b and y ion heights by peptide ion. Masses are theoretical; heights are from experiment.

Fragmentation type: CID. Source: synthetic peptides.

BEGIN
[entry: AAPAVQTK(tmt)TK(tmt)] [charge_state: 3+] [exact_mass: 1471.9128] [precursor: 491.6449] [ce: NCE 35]
311.171=7 (b4)
376.276=40 (y1)
410.240=20 (b5)
417.794=20 (y3 2+)
468.318=33 (y4 2+)
477.323=100 (y2)
498.806=27 (b8 2+)
532.347=60 (y5 2+)
538.298=13 (b6)
549.329=20 (b9 2+)
581.882=20 (y6 2+)
617.400=13 (y7 2+)
639.346=7 (b7)
665.927=53 (y8 2+)
END

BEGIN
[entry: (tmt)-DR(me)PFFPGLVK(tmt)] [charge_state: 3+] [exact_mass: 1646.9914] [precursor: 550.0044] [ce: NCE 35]
188.642=1 (y1 2+)
238.176=2 (y2 2+)
258.161=9 (b2 2+)
306.687=2 (b3 2+)
323.228=2 (y4 2+)
345.197=16 (b1)
371.755=67 (y5 2+)
376.276=71 (y1)
380.221=10 (b4 2+)
445.289=22 (y6 2+)
453.755=27 (b5 2+)
475.344=75 (y2)
502.282=16 (b6 2+)
515.314=4 (b2)
518.823=3 (y7 2+)
530.792=35 (b7 2+)
567.350=1 (y8 2+)
587.335=44 (b8 2+)
588.428=25 (y3)
636.869=29 (b9 2+)
645.450=57 (y4)
652.408=34 (y9 2+)
742.502=100 (y5)
759.435=6 (b4)
889.571=15 (y6)
906.503=22 (b5)
1060.578=6 (b7)
1133.692=6 (y8)
1173.662=6 (b8)
1272.730=6 (b9)
END

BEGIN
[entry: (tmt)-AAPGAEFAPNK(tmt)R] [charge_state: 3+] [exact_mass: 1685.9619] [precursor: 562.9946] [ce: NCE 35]
175.119=4 (y1)
266.692=1 (y2 2+)
301.207=16 (b1)
372.244=36 (b2)
407.758=6 (y5 2+)
481.293=100 (y6 2+)
526.319=8 (b4)
532.377=3 (y2)
545.814=6 (y7 2+)
581.333=2 (y8 2+)
597.356=10 (b5)
609.843=5 (y9 2+)
646.420=1 (y3)
658.370=51 (y10 2+)
693.888=32 (y11 2+)
726.398=84 (b6)
743.473=18 (y4)
756.932=18 (b11 2+)
814.510=5 (y5)
873.467=7 (b7)
944.504=12 (b8)
961.578=3 (y6)
1090.621=1 (y7)
1161.658=2 (y8)
END

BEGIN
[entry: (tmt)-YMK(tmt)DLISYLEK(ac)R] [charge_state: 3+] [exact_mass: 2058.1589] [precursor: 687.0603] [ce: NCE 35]
345.224=39 (y2)
375.711=2 (y5 2+)
393.234=6 (b1)
441.270=5 (b3 2+)
474.267=8 (y3)
475.769=3 (y7 2+)
498.783=100 (b4 2+)
524.274=8 (b2)
532.311=5 (y8 2+)
555.325=45 (b5 2+)
587.351=14 (y4)
589.824=4 (y9 2+)
611.867=49 (b6 2+)
655.383=38 (b7 2+)
736.915=33 (b8 2+)
750.414=11 (y5)
768.453=7 (y10 2+)
793.457=33 (b9 2+)
833.974=16 (y11 2+)
837.446=28 (y6)
857.978=98 (b10 2+)
881.532=2 (b3)
943.031=16 (b11 2+)
950.531=33 (y7)
996.559=4 (b4)
1063.615=41 (y8)
1178.642=4 (y9)
END

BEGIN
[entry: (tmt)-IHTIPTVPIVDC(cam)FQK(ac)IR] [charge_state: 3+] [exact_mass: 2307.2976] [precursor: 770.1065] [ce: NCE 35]
229.658=2 (y3 2+)
288.203=3 (y2)
291.184=3 (b3 2+)
343.254=2 (b1)
446.776=6 (b6 2+)
458.309=13 (y3)
480.313=1 (b2)
496.311=29 (b7 2+)
504.750=4 (y7 2+)
544.837=4 (b8 2+)
554.284=5 (y8 2+)
581.361=3 (b3)
586.367=10 (y4)
601.379=15 (b9 2+)
650.913=16 (b10 2+)
659.353=100 (y10 2+)
694.445=58 (b4)
708.427=17 (b11 2+)
733.436=8 (y5)
759.411=2 (y12 2+)
788.442=2 (b12 2+)
807.937=53 (y13 2+)
861.976=8 (b13 2+)
892.545=3 (b6)
893.466=8 (y6)
926.005=21 (b14 2+)
991.614=57 (b7)
1008.493=19 (y7)
1011.058=14 (b15 2+)
1067.600=79 (b16 2+)
1107.562=11 (y8)
1201.751=1 (b9)
1220.646=2 (y9)
1300.819=3 (b10)
1317.698=34 (y10)
END

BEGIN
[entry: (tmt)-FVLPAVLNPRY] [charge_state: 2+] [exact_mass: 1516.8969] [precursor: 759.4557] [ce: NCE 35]
377.239=36 (b1)
435.235=8 (y3)
476.307=62 (b2)
549.278=3 (y4)
589.391=55 (b3)
662.362=5 (y5)
668.919=33 (b10 2+)
686.444=2 (b4)
832.468=3 (y7)
856.549=14 (b6)
929.520=100 (y8)
969.633=13 (b7)
1042.604=68 (y9)
1083.676=25 (b8)
1141.673=20 (y10)
END

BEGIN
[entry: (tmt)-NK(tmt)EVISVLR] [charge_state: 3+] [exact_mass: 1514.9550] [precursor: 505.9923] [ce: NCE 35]
175.119=27 (y1)
288.203=2 (y2)
344.213=6 (b1)
351.239=11 (b2 2+)
387.271=3 (y3)
408.253=1 (y7 2+)
415.760=74 (b3 2+)
465.295=54 (b4 2+)
474.303=14 (y4)
521.837=31 (b5 2+)
565.353=100 (b6 2+)
587.388=39 (y5)
614.887=91 (b7 2+)
671.429=95 (b8 2+)
686.456=25 (y6)
701.471=2 (b2)
815.499=8 (y7)
929.582=2 (b4)
1042.666=1 (b5)
1129.698=1 (b6)
END

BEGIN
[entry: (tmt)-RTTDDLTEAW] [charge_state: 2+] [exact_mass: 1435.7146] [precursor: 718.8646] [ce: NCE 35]
205.097=1 (y1)
276.134=5 (y2)
386.271=2 (b1)
409.714=42 (b5 2+)
466.256=6 (b6 2+)
487.319=4 (b2)
506.225=1 (y4)
516.780=11 (b7 2+)
581.301=100 (b8 2+)
588.367=5 (b3)
616.820=98 (b9 2+)
619.309=7 (y5)
703.394=26 (b4)
734.336=1 (y6)
818.421=27 (b5)
849.362=1 (y7)
931.505=5 (b6)
1032.552=4 (b7)
1161.595=11 (b8)
1232.632=10 (b9)
END

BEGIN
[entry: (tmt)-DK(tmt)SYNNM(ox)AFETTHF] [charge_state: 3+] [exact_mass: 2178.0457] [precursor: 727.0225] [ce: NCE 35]
303.145=29 (y2)
345.197=7 (b1)
476.779=7 (b4 2+)
505.241=14 (y4)
533.800=14 (b5 2+)
590.822=14 (b6 2+)
614.259=14 (y10 2+)
664.339=29 (b7 2+)
699.858=100 (b8 2+)
773.392=50 (b9 2+)
837.914=86 (b10 2+)
888.437=64 (b11 2+)
917.935=21 (y13 2+)
938.961=79 (b12 2+)
END

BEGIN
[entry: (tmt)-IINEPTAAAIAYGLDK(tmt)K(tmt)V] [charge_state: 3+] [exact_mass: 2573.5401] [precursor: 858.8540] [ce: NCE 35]
343.254=36 (b1)
416.805=86 (y3 2+)
456.338=18 (b2)
474.318=5 (y4 2+)
475.344=55 (y2)
530.860=9 (y5 2+)
559.371=18 (y6 2+)
570.381=27 (b3)
640.903=27 (y7 2+)
676.421=32 (y8 2+)
699.424=91 (b4)
732.963=27 (y9 2+)
768.482=23 (y10 2+)
796.477=27 (b5)
804.000=14 (y11 2+)
832.602=50 (y3)
839.519=18 (y12 2+)
890.043=5 (y13 2+)
897.524=14 (b6)
938.569=100 (y14 2+)
947.629=23 (y4)
968.561=14 (b7)
1003.090=14 (y15 2+)
1039.599=23 (b8)
1050.609=18 (b16 2+)
1060.112=27 (y16 2+)
1060.713=41 (y5)
1110.636=36 (b9)
1116.654=73 (y17 2+)
1117.734=68 (y6)
1223.720=14 (b10)
1280.798=36 (y7)
1294.757=14 (b11)
1351.835=36 (y8)
1457.820=5 (b12)
1464.919=9 (y9)
1535.956=5 (y10)
1742.953=23 (b15)
END